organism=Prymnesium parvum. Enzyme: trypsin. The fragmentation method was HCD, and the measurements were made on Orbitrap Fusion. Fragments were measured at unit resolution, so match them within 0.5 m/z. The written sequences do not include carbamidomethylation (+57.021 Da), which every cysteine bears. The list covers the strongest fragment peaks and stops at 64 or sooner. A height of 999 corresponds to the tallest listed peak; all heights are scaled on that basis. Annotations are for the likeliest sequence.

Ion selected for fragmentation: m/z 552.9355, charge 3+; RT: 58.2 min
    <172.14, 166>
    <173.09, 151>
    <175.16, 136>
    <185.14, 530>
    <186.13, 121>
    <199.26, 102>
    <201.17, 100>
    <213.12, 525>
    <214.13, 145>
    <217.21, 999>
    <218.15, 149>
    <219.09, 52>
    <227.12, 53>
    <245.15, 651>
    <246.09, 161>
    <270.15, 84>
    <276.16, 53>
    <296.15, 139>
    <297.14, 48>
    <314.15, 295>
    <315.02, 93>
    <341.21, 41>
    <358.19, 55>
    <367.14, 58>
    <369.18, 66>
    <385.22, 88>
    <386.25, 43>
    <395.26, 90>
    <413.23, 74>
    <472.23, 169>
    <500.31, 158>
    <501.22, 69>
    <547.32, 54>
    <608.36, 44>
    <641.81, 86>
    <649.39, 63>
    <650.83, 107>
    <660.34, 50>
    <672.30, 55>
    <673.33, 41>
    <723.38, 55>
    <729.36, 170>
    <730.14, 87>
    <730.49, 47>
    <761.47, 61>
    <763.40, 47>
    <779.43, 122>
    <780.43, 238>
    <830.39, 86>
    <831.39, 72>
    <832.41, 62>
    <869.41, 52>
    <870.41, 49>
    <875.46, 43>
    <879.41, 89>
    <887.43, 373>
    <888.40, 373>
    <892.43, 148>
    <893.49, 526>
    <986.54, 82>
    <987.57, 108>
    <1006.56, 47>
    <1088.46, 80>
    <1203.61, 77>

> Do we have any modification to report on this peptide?
No, none to report.

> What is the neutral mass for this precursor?
1655.785 Da, obtained as 3 × (m/z − 1.00728).

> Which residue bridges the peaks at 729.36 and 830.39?
Delta = 101.03; match: threonine (T) (residue mass 101.05).

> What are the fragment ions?
175.16 = y1 +R, 276.16 = y2 +T, 413.23 = y3 +H, 500.31 = y4 +S, 672.30 = y6 +GD, 729.36 = y7 +G, 830.39 = y8 +T, 887.43 = y9 +G, 986.54 = y10 +V, 763.40 = y15^2+, 245.15 = b2 +ML, 358.19 = b3 +I, 395.26 = y3-18, 869.41 = y9-18, 227.12 = b2-18, 217.21 = a2, 501.22 = y4 isotope

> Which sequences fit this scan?
MLIPDTVGTGGDSHTR
Confidence in the match: confident, 99%

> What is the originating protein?
Aconitate hydratase B (AB1Y20_016560, A0AB34IB11), residues 511 to 526.